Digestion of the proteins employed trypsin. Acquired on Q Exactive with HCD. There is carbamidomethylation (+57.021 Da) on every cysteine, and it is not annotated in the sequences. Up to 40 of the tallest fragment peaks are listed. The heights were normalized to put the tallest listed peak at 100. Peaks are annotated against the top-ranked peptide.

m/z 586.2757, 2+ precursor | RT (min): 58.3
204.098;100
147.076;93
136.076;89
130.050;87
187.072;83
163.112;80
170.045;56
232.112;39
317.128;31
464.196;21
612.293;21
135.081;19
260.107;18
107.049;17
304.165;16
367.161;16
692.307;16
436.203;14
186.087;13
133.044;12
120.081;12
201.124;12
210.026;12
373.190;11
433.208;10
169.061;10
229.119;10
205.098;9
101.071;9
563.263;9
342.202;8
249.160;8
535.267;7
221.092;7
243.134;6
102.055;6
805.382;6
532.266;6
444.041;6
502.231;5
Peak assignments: 147.076 -> y1, 204.098 -> y2, 367.161 -> y3, 260.107 -> b2, 317.128 -> b3, 464.196 -> b4, 563.263 -> b5, 692.307 -> b6, 130.050 -> y1-NH3, 186.087 -> y2-H2O, 187.072 -> y2-NH3, 133.044 -> a1, 232.112 -> a2, 436.203 -> a4, 535.267 -> a5, 201.124 -> int VE-CO, 205.098 -> int GF, 221.092 -> int YG, 229.119 -> int VE, 243.134 -> int EL, 304.165 -> int VGF, 342.202 -> int VEL, 433.208 -> int GFVE, 101.071 -> imm. Q, 102.055 -> imm. E, 120.081 -> imm. F, 136.076 -> imm. Y
Best hit: CVGFVELYGQ
Confidence in the match: 99%
Modifications: only the fixed ones | Chemical formula: C53H78N12O16S | Calculated mass: 1170.5379 Da | Precursor error: -0.9 ppm | Bond coverage: 8 of 9 | Measured neutral mass: 1170.537 Da | Order not fixed by the main ion series: C1-V2